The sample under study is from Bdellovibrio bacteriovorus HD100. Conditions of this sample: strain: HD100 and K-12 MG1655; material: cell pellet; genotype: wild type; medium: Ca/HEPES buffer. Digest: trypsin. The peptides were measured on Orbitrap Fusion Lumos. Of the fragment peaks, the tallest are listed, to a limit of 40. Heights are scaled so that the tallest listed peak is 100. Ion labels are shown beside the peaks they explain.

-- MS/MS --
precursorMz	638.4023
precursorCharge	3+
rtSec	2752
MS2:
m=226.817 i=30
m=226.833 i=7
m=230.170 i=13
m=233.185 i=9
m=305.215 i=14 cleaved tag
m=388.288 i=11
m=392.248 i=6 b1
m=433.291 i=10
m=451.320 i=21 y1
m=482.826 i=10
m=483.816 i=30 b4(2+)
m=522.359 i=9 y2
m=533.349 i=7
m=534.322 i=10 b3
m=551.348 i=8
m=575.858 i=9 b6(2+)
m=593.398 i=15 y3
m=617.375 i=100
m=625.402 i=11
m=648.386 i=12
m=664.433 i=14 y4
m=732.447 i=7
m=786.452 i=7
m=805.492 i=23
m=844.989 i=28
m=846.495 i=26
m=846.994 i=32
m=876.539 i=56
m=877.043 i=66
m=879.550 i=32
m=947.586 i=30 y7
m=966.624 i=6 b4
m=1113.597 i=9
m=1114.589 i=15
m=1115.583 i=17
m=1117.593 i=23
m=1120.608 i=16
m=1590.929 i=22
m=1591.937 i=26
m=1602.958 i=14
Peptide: (+304.21)-SAAK(+304.21)PSVAAAK(+304.21)
ID confidence: near certain, 99%
Precursor error: -4.0 ppm
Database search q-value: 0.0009
Precursor neutral mass: 1912.185 Da
Residues the ladder does not order: P5-S6